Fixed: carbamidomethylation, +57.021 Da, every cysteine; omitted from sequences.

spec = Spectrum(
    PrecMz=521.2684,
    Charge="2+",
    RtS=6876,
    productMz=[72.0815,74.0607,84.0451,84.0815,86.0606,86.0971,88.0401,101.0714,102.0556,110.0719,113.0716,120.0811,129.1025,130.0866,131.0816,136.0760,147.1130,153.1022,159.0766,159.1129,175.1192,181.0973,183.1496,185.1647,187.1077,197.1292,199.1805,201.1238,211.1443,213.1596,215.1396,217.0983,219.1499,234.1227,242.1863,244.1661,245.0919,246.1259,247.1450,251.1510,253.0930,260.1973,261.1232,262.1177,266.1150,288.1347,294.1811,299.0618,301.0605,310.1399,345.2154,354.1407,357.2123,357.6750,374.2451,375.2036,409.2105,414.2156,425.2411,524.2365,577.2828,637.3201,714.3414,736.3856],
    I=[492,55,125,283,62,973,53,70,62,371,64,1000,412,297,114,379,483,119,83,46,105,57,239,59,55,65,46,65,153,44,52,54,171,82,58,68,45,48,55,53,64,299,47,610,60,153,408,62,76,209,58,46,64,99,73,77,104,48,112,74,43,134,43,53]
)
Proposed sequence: GTFVLDN[+0.9840]FK
Est. probability: 0.99
Mods: deamidation on N7
Elemental formula: C49H72N10O15
Share of listed intensity explained: 54%
Cleavages seen: 7 of 8
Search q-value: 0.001
Organism: Caenorhabditis elegans
Fragment annotation:
m/z 72.0815: V immonium
m/z 74.0607: T immonium
m/z 84.0815: K-NH3 immonium
m/z 86.0971: L/I immonium
m/z 88.0401: D immonium
m/z 120.0811: F immonium
m/z 129.1025: y(1)-H2O
m/z 130.0866: y(1)-NH3
m/z 131.0816: a(2)
m/z 147.1130: y(1)
m/z 159.0766: b(2)
m/z 185.1647: internal-VL-CO
m/z 213.1596: internal-VL
m/z 219.1499: internal-FV-CO
m/z 247.1450: internal-FV
m/z 288.1347: b(3)-H2O
m/z 294.1811: y(2)
m/z 409.2105: y(3)
m/z 524.2365: y(4)
m/z 637.3201: y(5)
m/z 736.3856: y(6)

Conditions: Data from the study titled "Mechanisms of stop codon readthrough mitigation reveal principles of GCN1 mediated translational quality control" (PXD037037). The study covers Caenorhabditis elegans and Homo sapiens. The digesting enzyme was trypsin. Spectra were recorded on Q Exactive HF using HCD fragmentation.